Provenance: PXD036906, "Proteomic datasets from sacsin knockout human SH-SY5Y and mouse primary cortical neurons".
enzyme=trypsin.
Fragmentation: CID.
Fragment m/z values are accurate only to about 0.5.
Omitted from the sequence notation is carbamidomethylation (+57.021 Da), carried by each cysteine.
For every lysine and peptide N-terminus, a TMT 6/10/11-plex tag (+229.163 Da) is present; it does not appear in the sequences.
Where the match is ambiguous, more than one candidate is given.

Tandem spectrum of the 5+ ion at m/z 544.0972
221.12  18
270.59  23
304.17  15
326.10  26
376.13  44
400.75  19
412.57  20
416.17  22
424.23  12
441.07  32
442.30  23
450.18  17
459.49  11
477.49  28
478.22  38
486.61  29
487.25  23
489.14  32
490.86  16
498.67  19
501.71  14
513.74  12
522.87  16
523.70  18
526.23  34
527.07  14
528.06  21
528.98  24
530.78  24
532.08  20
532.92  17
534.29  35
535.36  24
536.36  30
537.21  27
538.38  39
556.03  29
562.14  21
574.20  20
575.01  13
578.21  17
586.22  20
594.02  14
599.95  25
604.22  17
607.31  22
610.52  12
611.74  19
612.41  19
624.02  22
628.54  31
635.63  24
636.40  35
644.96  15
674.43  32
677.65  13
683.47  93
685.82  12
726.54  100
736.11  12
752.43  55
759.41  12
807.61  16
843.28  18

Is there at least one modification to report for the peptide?
Modifications to report: none.

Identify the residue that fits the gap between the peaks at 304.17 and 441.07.
A residue mass of 137.06, that of histidine (H), matches the observed gap of 136.90.

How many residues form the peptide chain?
The peptide is 22 residues long.

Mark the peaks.
304.17 y2, 400.75 b5++, 441.07 y3, 607.31 b9++, 628.54 b3, 674.43 y11++, 683.47 b17+++, 726.54 b18+++, 736.11 b12++, 752.43 y13++

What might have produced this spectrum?
1. RLEGDATLQGVTHIIVDEVHER (confidence 0.99)